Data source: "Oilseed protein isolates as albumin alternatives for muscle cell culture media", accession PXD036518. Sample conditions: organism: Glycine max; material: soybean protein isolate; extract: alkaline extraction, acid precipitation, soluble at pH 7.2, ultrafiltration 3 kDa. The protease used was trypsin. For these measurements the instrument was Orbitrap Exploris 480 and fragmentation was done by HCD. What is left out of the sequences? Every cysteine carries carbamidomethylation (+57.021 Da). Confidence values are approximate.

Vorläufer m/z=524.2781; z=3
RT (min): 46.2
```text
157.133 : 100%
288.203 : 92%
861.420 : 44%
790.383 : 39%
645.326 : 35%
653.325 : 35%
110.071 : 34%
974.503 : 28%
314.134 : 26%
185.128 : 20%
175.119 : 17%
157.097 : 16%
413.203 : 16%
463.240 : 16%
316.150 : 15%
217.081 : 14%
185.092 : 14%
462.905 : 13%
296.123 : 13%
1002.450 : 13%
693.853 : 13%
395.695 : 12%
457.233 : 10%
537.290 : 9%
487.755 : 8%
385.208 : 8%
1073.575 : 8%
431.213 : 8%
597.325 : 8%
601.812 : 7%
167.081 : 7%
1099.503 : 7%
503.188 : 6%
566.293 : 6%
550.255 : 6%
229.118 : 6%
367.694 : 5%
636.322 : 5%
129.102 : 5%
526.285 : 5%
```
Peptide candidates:
1) AIPSEVLAHSYN[+0.9840]LR	99%
Theoretical neutral mass: 1569.8151 Da
Mass error: -1.7 ppm
Backbone bonds with an ion: 11 of 13
Protein match: Glycinin G4 (GY4, P02858)
Location: 519-532
Fragment annotation:
```text
157.133 : 100% a2+
288.203 : 92% y2+
861.420 : 44% y7+
790.383 : 39% y6+
645.326 : 35% y11++
653.325 : 35% y5+
110.071 : 34% H immonium
974.503 : 28% y8+
314.134 : 26% internal-PSE
185.128 : 20% b2+
175.119 : 17% y1+
157.097 : 16% internal-PS-CO
413.203 : 16% internal-PSEV
463.240 : 16% y12+++ isotope
316.150 : 15% internal-SEV
217.081 : 14% internal-SE
185.092 : 14% internal-PS
462.905 : 13% y12+++
296.123 : 13% internal-PSE-H2O
1002.450 : 13% none
693.853 : 13% y12++
395.695 : 12% y6++
457.233 : 10% none
537.290 : 9% y9++
487.755 : 8% y8++
385.208 : 8% none
1073.575 : 8% y9+
431.213 : 8% y7++
597.325 : 8% b6+
601.812 : 7% y10++
167.081 : 7% internal-PS-H2O
1099.503 : 7% none
503.188 : 6% internal-HSYN[+0.9840]
566.293 : 6% y4+
550.255 : 6% none
229.118 : 6% internal-EV
367.694 : 5% none
636.322 : 5% y11-H2O++
129.102 : 5% none
526.285 : 5% internal-PSEVL
```